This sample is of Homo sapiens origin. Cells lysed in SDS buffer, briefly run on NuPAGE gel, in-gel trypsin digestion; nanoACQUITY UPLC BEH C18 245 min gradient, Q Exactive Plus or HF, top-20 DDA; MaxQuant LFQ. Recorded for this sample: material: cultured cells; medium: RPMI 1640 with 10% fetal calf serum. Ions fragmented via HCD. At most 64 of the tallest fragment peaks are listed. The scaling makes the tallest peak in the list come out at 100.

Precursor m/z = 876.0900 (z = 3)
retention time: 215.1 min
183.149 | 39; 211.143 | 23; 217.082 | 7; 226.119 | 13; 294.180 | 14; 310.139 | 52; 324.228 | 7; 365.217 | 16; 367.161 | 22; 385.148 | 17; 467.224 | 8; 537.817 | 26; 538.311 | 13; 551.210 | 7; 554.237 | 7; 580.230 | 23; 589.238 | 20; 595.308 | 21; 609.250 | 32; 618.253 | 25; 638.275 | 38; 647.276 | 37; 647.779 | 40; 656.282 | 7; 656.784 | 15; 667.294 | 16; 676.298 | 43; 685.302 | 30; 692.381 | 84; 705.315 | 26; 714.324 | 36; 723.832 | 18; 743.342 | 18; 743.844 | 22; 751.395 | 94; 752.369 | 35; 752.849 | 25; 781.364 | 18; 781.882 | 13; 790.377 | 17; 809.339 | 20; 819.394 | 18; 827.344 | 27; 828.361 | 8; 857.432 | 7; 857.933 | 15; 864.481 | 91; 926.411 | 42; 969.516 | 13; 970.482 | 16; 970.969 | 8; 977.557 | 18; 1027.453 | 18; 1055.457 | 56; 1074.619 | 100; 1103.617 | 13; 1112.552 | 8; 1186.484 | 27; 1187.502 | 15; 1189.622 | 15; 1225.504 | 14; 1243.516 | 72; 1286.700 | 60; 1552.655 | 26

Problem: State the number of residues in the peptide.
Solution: The peptide has 23 residues.

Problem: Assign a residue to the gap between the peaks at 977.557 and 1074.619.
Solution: Spacing 97.062 -> proline (P), residue mass 97.053.

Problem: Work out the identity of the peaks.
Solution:
294.180	y2 +FK
365.217	y3 +A
595.308	y5 +TE
751.395	y7 +GV
864.481	y8 +L
977.557	y9 +I
1074.619	y10 +P
537.817	y10 2+
1286.700	y12 +PD
692.381	y13 2+ +P
1112.552	y20 2+
217.082	b2 +(+42.01)-SS
589.238	b4 +WW
827.344	b6 +TH
926.411	b7 +V
1055.457	b8 +E
1186.484	b9 +M
1243.516	b10 +G
1552.655	b13 +PPD
385.148	b3-H2O
809.339	b6-H2O
1225.504	b10-H2O
1027.453	a8
183.149	internal-PI-CO
211.143	internal-PI
310.139	internal-PPD
324.228	internal-PIL
367.161	internal-GPPD
467.224	internal-THVE

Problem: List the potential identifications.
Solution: (+42.01)-SSWWTHVEMGPPDPILGVTEAFK
Chance of being right: 99%

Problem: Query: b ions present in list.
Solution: b2, b4, b6, b7, b8, b9, b10 and b13.